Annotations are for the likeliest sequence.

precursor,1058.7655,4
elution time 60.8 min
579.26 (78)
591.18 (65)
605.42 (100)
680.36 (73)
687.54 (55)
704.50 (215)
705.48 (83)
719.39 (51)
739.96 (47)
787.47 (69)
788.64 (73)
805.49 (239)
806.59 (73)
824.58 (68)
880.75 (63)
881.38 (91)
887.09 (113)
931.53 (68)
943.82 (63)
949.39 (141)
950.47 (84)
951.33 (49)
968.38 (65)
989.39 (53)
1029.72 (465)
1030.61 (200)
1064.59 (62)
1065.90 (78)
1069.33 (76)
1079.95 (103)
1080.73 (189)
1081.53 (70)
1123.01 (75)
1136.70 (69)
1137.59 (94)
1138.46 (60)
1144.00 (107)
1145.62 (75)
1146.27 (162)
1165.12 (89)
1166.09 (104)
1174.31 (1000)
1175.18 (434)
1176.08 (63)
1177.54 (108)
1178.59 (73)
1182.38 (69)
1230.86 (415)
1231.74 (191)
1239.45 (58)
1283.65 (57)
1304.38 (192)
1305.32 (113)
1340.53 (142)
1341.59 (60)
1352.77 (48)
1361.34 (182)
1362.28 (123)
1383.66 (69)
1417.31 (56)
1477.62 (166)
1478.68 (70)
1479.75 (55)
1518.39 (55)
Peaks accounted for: 719.39 (y5+), 949.39 (y7+), 1177.54 (y9+), 1340.53 (y10+), 1477.62 (y11+), 881.38 (y14++), 1029.72 (y17++), 1079.95 (y18++), 1145.62 (y19++), 1174.31 (y20++), 1230.86 (y21++), 1304.38 (y22++), 1361.34 (y23++), 1518.39 (y26++), 605.42 (b5+), 704.50 (b6+), 805.49 (b7+), 1383.66 (b13+), 887.09 (b16++), 1165.12 (y20-H2O++), 787.47 (b7-H2O+), 705.48 (b6+ iso1), 806.59 (b7+ iso1), 950.47 (y7+ iso1), 1178.59 (y9+ iso1), 1341.59 (y10+ iso1), 1478.68 (y11+ iso1)
Best candidate: LKHLIVTPSGC[Trioxidation]GEQNM[Oxidation]IGMTPTVIAVHYLDETEQWEK
Est. probability: 0.75
Close rivals: -
Measured neutral mass: 4231.033 Da

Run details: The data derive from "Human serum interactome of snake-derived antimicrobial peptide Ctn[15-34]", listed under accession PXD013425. Organism of origin: Homo sapiens. The proteins were cleaved with trypsin. The mass spectrometer used was LTQ Orbitrap Velos, with CID as the fragmentation method. The fragment scans are low resolution (about ±0.5 m/z).